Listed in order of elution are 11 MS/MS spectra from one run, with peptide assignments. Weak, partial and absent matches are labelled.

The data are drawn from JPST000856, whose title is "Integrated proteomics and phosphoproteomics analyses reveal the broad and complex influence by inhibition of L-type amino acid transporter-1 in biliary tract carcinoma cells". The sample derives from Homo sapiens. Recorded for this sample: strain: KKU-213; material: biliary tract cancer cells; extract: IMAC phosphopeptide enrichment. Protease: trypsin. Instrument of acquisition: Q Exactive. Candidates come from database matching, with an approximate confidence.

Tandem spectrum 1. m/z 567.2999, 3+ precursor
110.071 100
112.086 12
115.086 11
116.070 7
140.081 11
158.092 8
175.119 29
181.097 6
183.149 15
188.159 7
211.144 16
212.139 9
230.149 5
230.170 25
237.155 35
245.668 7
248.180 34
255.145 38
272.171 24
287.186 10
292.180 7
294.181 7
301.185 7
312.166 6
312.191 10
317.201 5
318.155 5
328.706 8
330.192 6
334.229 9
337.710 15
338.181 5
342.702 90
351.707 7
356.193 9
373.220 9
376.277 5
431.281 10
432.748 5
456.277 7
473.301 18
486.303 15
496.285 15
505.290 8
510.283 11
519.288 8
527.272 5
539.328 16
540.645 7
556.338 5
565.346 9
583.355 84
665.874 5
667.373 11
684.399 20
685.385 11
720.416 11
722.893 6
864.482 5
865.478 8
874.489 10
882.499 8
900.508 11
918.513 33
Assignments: 110.071 imm(H); 112.086 imm(R-NH3); 158.092 y1-NH3; 175.119 y1; 183.149 internal PL-CO; 211.144 internal PL; 230.170 intact tag; 237.155 b2(2+); 255.145 y2-NH3; 272.171 y2; 292.180 y5(2+); 294.181 internal PLT-H2O; 301.185 b3(2+); 312.191 internal PLT; 317.201 b1; 342.702 b4-H3PO4(2+); 351.707 y6-H2O(2+); 356.193 y3-NH3; 373.220 y3; 456.277 b2-NH3; 473.301 b2; 486.303 y4; 510.283 b7-H3PO4(2+); 565.346 y5-H2O; 583.355 y5; 665.874 b10-H3PO4(2+); 684.399 b4-H3PO4; 720.416 y6; 882.499 b6-H3PO4; 900.508 y8-H2O; 918.513 y8
Proposed sequence: (+229.16)-SRQT(+79.97)PTHPLTPR - high, 98%

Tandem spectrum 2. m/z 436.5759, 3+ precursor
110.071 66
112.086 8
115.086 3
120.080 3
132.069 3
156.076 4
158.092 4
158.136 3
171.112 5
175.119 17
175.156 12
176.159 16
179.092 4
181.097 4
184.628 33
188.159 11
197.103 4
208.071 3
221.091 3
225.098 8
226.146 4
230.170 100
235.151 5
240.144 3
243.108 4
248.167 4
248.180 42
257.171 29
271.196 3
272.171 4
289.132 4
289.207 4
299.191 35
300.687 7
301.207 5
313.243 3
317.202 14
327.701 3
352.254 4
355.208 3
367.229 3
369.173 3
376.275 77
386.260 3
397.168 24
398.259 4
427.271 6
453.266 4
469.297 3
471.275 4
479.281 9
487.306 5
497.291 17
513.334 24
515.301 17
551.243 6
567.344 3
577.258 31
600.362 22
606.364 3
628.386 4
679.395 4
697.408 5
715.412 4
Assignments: 110.071 imm(H); 230.170 intact tag; 257.171 y2(2+); 272.171 y5(3+); 300.687 y3(2+); 369.173 a1; 376.275 y1; 397.168 b1; 497.291 b3-H3PO4; 513.334 y2; 577.258 b3-H2O; 600.362 y3; 697.408 b5-H3PO4
Proposed sequence: (+229.16)-S(+79.97)PTISHK(+229.16) - fairly high, 95%

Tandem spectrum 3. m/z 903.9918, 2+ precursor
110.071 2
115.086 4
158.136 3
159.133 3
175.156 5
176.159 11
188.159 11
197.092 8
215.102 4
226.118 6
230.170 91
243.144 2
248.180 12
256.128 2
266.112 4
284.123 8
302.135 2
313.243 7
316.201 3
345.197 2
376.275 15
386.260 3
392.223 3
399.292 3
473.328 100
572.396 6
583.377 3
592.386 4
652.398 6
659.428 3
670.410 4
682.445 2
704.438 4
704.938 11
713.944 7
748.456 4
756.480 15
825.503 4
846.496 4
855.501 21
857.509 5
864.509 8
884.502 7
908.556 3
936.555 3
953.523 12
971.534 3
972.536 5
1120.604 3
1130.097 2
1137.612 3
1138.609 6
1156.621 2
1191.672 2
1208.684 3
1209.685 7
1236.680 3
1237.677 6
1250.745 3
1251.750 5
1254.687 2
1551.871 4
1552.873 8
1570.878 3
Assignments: 197.092 b2-H2O; 215.102 b2; 230.170 intact tag; 284.123 b3-H2O; 302.135 b3; 376.275 y1; 473.328 y2; 572.396 y3; 583.377 internal PQK(+229.16); 659.428 y4; 670.410 internal SPQK(+229.16); 704.438 y9-H3PO4(2+); 756.480 y5; 825.503 y6-H3PO4; 884.502 b6; 953.523 b7-H3PO4; 1137.612 b9-H3PO4; 1236.680 b10-H3PO4
Proposed sequence: (+42.01)-ATSPQK(+229.16)S(+79.97)PSVPK(+229.16) - high, 99%

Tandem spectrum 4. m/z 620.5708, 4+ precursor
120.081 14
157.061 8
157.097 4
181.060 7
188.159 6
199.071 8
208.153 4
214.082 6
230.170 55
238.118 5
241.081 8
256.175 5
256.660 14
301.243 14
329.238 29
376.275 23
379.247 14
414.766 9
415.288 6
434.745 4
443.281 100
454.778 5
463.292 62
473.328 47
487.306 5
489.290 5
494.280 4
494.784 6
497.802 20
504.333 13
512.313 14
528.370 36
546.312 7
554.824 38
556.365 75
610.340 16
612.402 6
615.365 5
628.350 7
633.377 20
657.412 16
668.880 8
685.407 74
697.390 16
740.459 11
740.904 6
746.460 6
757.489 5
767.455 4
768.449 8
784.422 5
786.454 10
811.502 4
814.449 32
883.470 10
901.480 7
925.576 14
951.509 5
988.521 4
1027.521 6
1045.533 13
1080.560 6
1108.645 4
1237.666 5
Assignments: 157.097 internal GV; 230.170 intact tag; 301.243 a1; 329.238 b1; 376.275 y1; 379.247 y5(2+); 414.766 y6(2+); 415.288 a2; 443.281 b2; 454.778 y7-NH3(2+); 463.292 y7(2+); 473.328 y2; 497.802 y8-H3PO4(2+); 528.370 a3; 554.824 y9-H3PO4(2+); 556.365 b3; 612.402 y3-NH3; 657.412 a4; 668.880 y11-H3PO4(2+); 685.407 b4; 697.390 y12-H3PO4(2+); 740.459 y5-NH3; 740.904 y13-H3PO4(2+); 757.489 y5; 784.422 y14-H3PO4(2+); 786.454 a5; 811.502 y6-NH3; 814.449 b5; 883.470 b6-H2O; 901.480 b6; 925.576 y7; 988.521 b7; 1027.521 b8-H2O; 1045.533 b8; 1108.645 y9-H3PO4
Proposed sequence: (+229.16)-VNLEESSGVENS(+79.97)PAGARPK(+229.16) - high, 99%

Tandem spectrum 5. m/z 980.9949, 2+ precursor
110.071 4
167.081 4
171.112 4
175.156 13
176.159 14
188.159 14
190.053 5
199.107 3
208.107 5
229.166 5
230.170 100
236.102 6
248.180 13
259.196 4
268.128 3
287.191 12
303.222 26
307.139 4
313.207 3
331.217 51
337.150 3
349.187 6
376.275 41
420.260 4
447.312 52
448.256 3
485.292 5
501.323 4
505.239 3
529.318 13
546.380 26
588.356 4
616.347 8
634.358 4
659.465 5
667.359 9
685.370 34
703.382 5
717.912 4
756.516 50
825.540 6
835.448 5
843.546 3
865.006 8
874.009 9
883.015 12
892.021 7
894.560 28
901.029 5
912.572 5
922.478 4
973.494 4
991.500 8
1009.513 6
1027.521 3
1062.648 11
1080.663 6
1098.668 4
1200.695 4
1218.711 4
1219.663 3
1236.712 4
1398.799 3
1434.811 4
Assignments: 171.112 internal VA; 199.107 internal PT; 230.170 intact tag; 303.222 a1; 331.217 b1; 376.275 y1; 447.312 y2; 501.323 a3; 529.318 b3; 546.380 y3; 588.356 a4; 616.347 b4; 659.465 y4; 685.370 b5-H3PO4; 756.516 y5; 825.540 y6-H3PO4; 912.572 y7-H3PO4; 1080.663 y9-H3PO4
Proposed sequence: (+229.16)-TPTSS(+79.97)PASS(+79.97)PLVAK(+229.16) - low, 55%; alternatively (+229.16)-TPTSS(+79.97)PAS(+79.97)SPLVAK(+229.16) - low, 40%

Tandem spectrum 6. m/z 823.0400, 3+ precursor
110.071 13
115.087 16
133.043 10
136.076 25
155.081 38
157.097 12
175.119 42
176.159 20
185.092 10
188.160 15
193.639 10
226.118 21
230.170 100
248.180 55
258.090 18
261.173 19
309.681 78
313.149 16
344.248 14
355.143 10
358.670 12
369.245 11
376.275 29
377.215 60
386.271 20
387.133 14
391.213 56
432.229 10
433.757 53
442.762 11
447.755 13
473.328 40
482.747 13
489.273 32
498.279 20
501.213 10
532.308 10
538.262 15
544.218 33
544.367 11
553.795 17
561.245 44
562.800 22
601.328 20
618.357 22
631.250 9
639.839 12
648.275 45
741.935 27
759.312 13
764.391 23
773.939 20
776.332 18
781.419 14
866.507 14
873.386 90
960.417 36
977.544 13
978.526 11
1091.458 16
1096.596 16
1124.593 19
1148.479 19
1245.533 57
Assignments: 133.043 imm(C(cam)); 136.076 imm(Y); 155.081 internal PG; 157.097 internal SP-CO; 175.119 y1; 185.092 internal SP; 193.639 b1(2+); 226.118 internal PQ; 230.170 intact tag; 258.090 internal PC(+57.02); 309.681 b3-H3PO4(2+); 313.149 internal SPQ; 358.670 b3(2+); 386.271 b1; 387.133 internal PC(+57.02)E; 391.213 b4-H3PO4(2+); 447.755 b5-H3PO4(2+); 498.279 b6-H3PO4(2+); 532.308 b2-NH3; 538.262 b6-H2O(2+); 544.218 y4-NH3; 561.245 y4; 562.800 b7-H3PO4(2+); 618.357 b3-H3PO4; 631.250 y5-NH3; 639.839 b9-H3PO4(2+); 648.275 y5; 759.312 y6-NH3; 776.332 y6; 781.419 b4-H3PO4; 873.386 y7; 960.417 y8; 1091.458 y9; 1124.593 b7-H3PO4; 1148.479 y10; 1245.533 y11
Proposed sequence: (+229.16)-RYS(+79.97)YLTEPGMSPQSPC(+57.02)ER - high, 99%

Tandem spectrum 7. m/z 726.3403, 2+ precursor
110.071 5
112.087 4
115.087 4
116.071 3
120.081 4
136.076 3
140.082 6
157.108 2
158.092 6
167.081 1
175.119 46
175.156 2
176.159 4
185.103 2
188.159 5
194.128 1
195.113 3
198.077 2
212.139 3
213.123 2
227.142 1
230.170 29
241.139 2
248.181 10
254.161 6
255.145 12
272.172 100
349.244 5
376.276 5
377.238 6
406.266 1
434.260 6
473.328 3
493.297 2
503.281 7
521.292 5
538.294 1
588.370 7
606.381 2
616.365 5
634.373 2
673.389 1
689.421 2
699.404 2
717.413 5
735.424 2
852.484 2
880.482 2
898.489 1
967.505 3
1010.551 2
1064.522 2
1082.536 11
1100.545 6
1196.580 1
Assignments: 112.087 imm(R-NH3); 120.081 imm(F); 136.076 imm(Y); 157.108 y1-H2O; 158.092 y1-NH3; 175.119 y1; 230.170 intact tag; 254.161 y2-H2O; 255.145 y2-NH3; 272.172 y2; 349.244 a1; 377.238 b1; 406.266 a2; 434.260 b2; 493.297 a3; 503.281 b3-H2O; 521.292 b3; 606.381 a4; 616.365 b4-H2O; 634.373 b4; 717.413 b5-H2O; 735.424 b5; 880.482 b6-H2O; 898.489 b6; 967.505 b7-H3PO4; 1082.536 b8-H3PO4
Proposed sequence: (+229.16)-FGSLTYS(+79.97)DPR - high, 98%

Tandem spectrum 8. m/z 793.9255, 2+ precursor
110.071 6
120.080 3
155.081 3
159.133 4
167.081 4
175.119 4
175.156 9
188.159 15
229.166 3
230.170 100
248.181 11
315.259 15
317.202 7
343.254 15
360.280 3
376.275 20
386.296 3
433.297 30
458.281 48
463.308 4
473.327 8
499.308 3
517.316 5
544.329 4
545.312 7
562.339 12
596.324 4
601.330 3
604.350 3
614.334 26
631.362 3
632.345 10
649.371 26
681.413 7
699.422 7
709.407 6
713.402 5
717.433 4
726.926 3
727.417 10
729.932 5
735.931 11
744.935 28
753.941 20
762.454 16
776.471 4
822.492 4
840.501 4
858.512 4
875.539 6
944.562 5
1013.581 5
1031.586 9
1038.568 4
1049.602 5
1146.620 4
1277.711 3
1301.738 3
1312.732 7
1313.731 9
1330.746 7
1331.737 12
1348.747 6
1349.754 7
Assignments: 230.170 intact tag; 315.259 a1; 343.254 b1; 376.275 y1; 433.297 y2; 458.281 b2; 517.316 a3; 544.329 y3-H2O; 545.312 b3; 562.339 y3; 614.334 b4-H3PO4; 631.362 y4-H2O; 632.345 y4-NH3; 649.371 y4; 727.417 b5-H3PO4; 744.935 p-H3PO4(2+); 762.454 y5; 840.501 b6-H3PO4; 858.512 y6-NH3; 875.539 y6; 944.562 y7-H3PO4; 1031.586 y8-H3PO4; 1146.620 y9-H3PO4
Proposed sequence: (+229.16)-LDSS(+79.97)IISEGK(+229.16) - high, 99%

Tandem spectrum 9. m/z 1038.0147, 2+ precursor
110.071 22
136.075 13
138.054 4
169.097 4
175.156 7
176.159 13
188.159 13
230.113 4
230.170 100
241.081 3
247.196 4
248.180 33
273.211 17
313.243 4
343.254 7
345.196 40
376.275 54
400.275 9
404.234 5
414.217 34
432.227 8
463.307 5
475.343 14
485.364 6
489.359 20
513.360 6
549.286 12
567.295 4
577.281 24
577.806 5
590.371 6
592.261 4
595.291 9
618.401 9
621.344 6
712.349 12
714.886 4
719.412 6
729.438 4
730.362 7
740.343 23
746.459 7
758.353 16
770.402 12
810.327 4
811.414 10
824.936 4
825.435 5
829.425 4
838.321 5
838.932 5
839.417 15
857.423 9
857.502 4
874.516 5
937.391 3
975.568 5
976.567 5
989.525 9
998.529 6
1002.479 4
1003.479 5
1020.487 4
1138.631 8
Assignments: 136.075 imm(Y); 230.170 intact tag; 345.196 b1; 376.275 y1; 414.217 b2-H3PO4; 489.359 y2; 577.281 b3-H3PO4; 618.401 y3; 729.438 y4-NH3; 740.343 b4-H3PO4; 746.459 y4; 810.327 a4; 838.321 b4; 839.417 b5-H3PO4; 874.516 y5; 937.391 b5; 975.568 y6; 976.567 y6 iso1; 1002.479 b6-H3PO4; 1003.479 b6-H3PO4 iso1; 1138.631 y7
Proposed sequence: (+229.16)-DS(+79.97)YYVYTQQELK(+229.16) - high, 98%

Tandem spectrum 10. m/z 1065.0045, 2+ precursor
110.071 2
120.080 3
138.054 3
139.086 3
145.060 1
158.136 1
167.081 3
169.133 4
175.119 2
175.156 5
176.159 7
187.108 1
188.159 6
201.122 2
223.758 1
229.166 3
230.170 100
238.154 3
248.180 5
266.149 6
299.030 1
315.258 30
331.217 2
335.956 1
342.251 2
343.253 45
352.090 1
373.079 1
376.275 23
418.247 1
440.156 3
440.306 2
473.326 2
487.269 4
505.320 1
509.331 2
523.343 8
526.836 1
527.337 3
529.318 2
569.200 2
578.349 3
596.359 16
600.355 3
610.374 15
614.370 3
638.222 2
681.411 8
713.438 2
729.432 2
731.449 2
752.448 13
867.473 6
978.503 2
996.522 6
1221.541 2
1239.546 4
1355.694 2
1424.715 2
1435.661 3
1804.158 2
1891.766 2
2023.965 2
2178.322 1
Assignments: 120.080 imm(F); 230.170 intact tag; 315.258 a1; 343.253 b1; 352.090 internal PSS(+79.97); 373.079 internal Y(+79.97)E; 376.275 y1; 440.156 internal PVY(+79.97); 440.306 b2; 509.331 b3-H2O; 523.343 y2; 527.337 b3; 569.200 internal PVY(+79.97)E; 596.359 b4-H3PO4; 610.374 y3; 681.411 y4; 752.448 y5; 867.473 y6; 978.503 y7-H2O; 996.522 y7; 1221.541 y8-H2O; 1239.546 y8; 1435.661 y10
Proposed sequence: (+229.16)-LPSS(+79.97)PVY(+79.97)EDAASFK(+229.16) - high, 98%

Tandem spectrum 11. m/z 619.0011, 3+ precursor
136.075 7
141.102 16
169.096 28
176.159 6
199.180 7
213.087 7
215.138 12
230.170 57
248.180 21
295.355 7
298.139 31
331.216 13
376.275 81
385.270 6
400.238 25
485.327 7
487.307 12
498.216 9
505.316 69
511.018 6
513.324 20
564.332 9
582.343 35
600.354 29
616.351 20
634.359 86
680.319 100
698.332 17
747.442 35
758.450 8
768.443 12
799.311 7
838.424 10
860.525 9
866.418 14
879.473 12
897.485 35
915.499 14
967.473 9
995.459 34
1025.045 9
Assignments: 141.102 internal PA-CO; 169.096 internal PA; 230.170 intact tag; 298.139 internal PAE; 331.216 b1; 376.275 y1; 400.238 b2-H3PO4; 487.307 y2-H2O; 498.216 b2; 505.316 y2; 513.324 b3-H3PO4; 600.354 b4-H3PO4; 616.351 y3-H2O; 634.359 y3; 680.319 b4-H2O; 698.332 b4; 747.442 y4; 768.443 b6-H3PO4; 838.424 a6; 860.525 y5; 866.418 b6; 897.485 b7-H3PO4; 995.459 b7
Proposed sequence: (+229.16)-TS(+79.97)LSPAEILEEK(+229.16) - high, 98%